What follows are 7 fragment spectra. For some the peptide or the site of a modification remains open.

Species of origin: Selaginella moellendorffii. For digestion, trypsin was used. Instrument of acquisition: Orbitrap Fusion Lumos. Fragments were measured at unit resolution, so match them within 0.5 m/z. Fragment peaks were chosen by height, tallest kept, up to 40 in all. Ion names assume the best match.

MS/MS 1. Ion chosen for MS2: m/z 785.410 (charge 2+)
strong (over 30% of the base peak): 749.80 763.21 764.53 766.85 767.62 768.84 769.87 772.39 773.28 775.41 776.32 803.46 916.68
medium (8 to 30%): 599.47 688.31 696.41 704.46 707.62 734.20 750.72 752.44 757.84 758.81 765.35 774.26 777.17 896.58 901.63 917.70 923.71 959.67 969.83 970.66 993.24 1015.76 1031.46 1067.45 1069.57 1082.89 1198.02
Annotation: y6 = 688.31, b7 = 767.62, precursor-H2O++ = 776.32, y7 = 803.46, y8 = 916.68, y8 13C = 917.70, y9 = 1015.76
Likeliest peptide: LEALQVLDNSNPEK
How sure: 0.90
Intensity explained: 24% | Order not fixed by the main ion series: L1-Q5, N9-K14

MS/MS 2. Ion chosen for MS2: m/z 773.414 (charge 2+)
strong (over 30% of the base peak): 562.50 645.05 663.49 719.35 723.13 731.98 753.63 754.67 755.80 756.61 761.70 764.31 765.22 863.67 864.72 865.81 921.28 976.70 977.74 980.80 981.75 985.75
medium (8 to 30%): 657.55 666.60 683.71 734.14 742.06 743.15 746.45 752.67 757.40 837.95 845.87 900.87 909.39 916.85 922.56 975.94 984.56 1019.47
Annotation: y5 = 562.50, y6 = 663.49, b7-NH3 = 666.60, b7 = 683.71, b8-H2O = 752.67, precursor-H2O++ = 764.31, y8 = 863.67, y8 13C = 864.72, y9 = 976.70, y9 13C = 977.74, b10 = 984.56
Likeliest peptide: SALNAILSLTGDQSR
How sure: 0.90
Intensity explained: 30% | Order not fixed by the main ion series: S1-I6, S8-L9, G11-R15

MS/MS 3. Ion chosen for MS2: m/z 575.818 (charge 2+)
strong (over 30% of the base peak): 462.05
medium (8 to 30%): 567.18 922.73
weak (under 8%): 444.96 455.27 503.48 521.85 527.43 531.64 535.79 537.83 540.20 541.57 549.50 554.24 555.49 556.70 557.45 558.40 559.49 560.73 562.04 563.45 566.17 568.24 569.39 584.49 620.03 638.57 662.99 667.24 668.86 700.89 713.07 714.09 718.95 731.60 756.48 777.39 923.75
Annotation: y8++ = 462.05, y4-H2O = 566.17, y8 = 922.73, y8 13C = 923.75
Likeliest peptide: DIPGALYFVR
How sure: 0.35
Other possibilities: something unlisted 0.65

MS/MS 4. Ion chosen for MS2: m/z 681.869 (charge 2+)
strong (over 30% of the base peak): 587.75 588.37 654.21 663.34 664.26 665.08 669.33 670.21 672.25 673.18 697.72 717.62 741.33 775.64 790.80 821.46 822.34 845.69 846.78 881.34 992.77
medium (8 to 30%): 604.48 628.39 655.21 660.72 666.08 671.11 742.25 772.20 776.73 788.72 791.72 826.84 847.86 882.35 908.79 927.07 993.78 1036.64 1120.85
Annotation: y6 = 604.48, b7-H2O = 628.39, precursor-H2O++ = 673.18, y7 = 717.62, y8 = 788.72, y9 = 845.69, y9 13C = 846.78, y10 = 992.77, y10 13C = 993.78, y12 = 1120.85
Likeliest peptide: ELGAFGAIVEASAK
How sure: 0.90
Intensity explained: 28% | Order not fixed by the main ion series: E1-L2, G3-A4, V9-K14

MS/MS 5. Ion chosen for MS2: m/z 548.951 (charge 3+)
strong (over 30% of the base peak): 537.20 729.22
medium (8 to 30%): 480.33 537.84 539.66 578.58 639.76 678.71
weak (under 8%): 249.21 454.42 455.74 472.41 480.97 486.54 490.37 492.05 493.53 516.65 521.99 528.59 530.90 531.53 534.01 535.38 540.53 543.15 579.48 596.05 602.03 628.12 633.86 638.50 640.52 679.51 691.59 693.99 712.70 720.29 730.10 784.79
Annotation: y15+++ = 486.54, b5 = 490.37, y10++ = 493.53, y12++ = 578.58, y13++ = 628.12, y14++ = 678.71, y15++ or y7 = 729.22
Likeliest peptide: STTTVGLGQAM(+15.99)GAHLGK
How sure: 0.90
Intensity explained: 25% | Order not fixed by the main ion series: S1-T2, G6-L7, G8-K17

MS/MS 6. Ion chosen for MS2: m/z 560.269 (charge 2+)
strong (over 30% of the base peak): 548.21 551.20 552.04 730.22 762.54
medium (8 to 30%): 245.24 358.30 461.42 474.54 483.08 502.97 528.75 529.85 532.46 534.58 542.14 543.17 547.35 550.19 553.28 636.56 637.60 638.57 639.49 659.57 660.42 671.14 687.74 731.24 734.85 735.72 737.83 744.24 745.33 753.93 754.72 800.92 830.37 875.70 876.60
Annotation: b2 = 245.24, b3 = 358.30, y4 = 461.42, y9++ = 502.97, precursor-H2O++ = 551.20, b6 = 659.57, b7 = 730.22, b7 13C = 731.24, y7 = 762.54, y8 = 875.70, y8 13C = 876.60
Likeliest peptide: DEIDSVAWGK
How sure: 0.99
Intensity explained: 40% | Order not fixed by the main ion series: D4-V6, W8-K10

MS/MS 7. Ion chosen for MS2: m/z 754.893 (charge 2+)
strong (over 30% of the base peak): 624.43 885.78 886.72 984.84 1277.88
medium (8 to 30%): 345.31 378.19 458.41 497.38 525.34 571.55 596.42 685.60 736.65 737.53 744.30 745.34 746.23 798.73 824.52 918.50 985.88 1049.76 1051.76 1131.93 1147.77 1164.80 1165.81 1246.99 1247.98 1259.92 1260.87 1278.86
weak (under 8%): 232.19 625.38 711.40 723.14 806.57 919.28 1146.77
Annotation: y2 = 232.19, y3 = 345.31, b3 = 378.19, y4 = 458.41, a4 = 497.38, b4 = 525.34, y5 = 571.55, a5 = 596.42, b5 = 624.43, b5 13C = 625.38, y6 = 685.60, b6 = 711.40, precursor-H2O++ = 746.23, y7 = 798.73, b7-H2O = 806.57, b7 = 824.52, y8 = 885.78, y8 13C = 886.72, y9 = 984.84, y9 13C = 985.88, b9 = 1051.76, y10 = 1131.93, b10-H2O = 1146.77, b10-NH3 = 1147.77, b10 = 1164.80, b10 13C = 1165.81, y11 = 1246.99, y11 13C = 1247.98, b11-H2O = 1259.92, b11-NH3 = 1260.87, b11 = 1277.88, b11 13C = 1278.86
Likeliest peptide: DM(+15.99)DFVSLNLLIGR
How sure: 0.99
Intensity explained: 88% | Order not fixed by the main ion series: D1-M2, G12-R13